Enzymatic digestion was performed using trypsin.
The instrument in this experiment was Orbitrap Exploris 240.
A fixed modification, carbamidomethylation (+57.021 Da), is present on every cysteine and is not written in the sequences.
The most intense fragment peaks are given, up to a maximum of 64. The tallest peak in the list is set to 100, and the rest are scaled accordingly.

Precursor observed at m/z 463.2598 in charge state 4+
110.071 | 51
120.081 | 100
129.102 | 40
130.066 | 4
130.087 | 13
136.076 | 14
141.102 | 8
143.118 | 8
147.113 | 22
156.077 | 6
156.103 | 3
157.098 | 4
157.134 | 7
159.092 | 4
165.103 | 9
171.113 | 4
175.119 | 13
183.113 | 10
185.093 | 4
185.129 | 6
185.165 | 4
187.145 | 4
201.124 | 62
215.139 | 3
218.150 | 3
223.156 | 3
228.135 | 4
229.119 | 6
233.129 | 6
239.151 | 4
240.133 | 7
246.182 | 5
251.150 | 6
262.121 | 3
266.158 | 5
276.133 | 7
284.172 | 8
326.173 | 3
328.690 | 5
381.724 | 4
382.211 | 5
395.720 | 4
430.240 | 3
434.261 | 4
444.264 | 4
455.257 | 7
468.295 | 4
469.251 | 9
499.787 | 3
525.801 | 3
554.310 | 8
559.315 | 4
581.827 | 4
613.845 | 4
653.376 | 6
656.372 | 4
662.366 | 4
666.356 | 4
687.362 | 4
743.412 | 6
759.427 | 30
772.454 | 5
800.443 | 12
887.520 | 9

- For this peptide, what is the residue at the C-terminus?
  Lysine, i.e. K.

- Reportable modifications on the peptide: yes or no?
  Nope.

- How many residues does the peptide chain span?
  Number of residues: 16.

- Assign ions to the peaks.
  y1 +K at 147.113, y2 +H at 284.172, y4 +AL at 468.295, y6 +FQ at 743.412, b6 at 687.362, b7 +L at 800.443, b8++ +H at 469.251, b9++ +I at 525.801, b10++ +G at 554.310, y1-H2O at 129.102, y1-NH3 at 130.087, imm H at 110.071, imm F at 120.081

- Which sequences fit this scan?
  FSRPAQLHIGFQALHK
Reliability: firm

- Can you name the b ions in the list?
  b6, b7, b8, b9 and b10.

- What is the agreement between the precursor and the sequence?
  The calculated value is m/z 463.2601, and the resulting error is -0.6 ppm.

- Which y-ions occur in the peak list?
  y1, y2, y4 and y6.